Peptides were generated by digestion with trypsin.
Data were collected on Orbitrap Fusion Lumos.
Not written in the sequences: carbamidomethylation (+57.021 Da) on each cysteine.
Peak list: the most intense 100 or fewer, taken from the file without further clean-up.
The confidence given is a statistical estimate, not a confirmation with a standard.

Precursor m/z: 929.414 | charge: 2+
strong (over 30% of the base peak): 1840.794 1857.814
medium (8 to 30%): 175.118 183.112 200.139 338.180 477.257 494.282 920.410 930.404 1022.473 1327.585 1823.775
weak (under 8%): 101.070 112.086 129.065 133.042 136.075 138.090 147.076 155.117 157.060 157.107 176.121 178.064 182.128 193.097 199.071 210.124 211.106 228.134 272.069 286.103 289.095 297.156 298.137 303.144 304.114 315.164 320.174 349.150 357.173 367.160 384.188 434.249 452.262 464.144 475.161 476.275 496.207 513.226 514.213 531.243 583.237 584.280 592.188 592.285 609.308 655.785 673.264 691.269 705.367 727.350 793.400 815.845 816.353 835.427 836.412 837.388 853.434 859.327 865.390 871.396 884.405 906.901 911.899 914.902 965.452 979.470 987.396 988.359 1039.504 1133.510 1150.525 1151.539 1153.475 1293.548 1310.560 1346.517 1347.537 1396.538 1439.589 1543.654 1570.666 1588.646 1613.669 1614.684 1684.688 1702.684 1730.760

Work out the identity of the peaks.
175.118 -> y(1), 494.282 -> y(3), 609.308 -> y(4), 853.434 -> y(6), 1039.504 -> y(8), 584.280 -> y(9)++, 1327.585 -> y(10), 1543.654 -> y(12), 815.845 -> y(13)++, 865.390 -> y(14)++, 228.134 -> b(2), 315.164 -> b(3), 531.243 -> b(5), 691.269 -> b(6), 157.107 -> y(1)-H2O, 476.275 -> y(3)-H2O, 477.257 -> y(3)-NH3, 592.285 -> y(4)-NH3, 705.367 -> y(5)-NH3, 835.427 -> y(6)-H2O, 836.412 -> y(6)-NH3, 965.452 -> y(7)-NH3, 1022.473 -> y(8)-NH3, 1150.525 -> y(9)-NH3, 1310.560 -> y(10)-NH3, 655.785 -> y(10)-NH3++, 1439.589 -> y(11)-NH3, 1613.669 -> y(13)-NH3, 210.124 -> b(2)-H2O, 211.106 -> b(2)-NH3, 297.156 -> b(3)-H2O, 298.137 -> b(3)-NH3, 384.188 -> b(4)-H2O, 513.226 -> b(5)-H2O, 514.213 -> b(5)-NH3, 673.264 -> b(6)-H2O, 859.327 -> b(8)-NH3, 988.359 -> b(9)-NH3, 101.070 -> a(1), 200.139 -> a(2), 920.410 -> precursor-H2O++, 1857.814 -> precursor, 286.103 -> int(SSE-H2O), 304.114 -> int(SSE), 464.144 -> int(SSEC), 475.161 -> int(ECQG), 112.086 -> immonium R-NH3, 133.042 -> immonium C(cam), 136.075 -> immonium Y, 176.121 -> y(1) isotope, 816.353 -> y(13)++ isotope, 1614.684 -> y(13)-NH3 isotope

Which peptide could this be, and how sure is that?
QVSSECQGEMLDYRR (99%)

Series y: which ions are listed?
y1, y3, y4, y6, y8, y9, y10, y12, y13 and y14.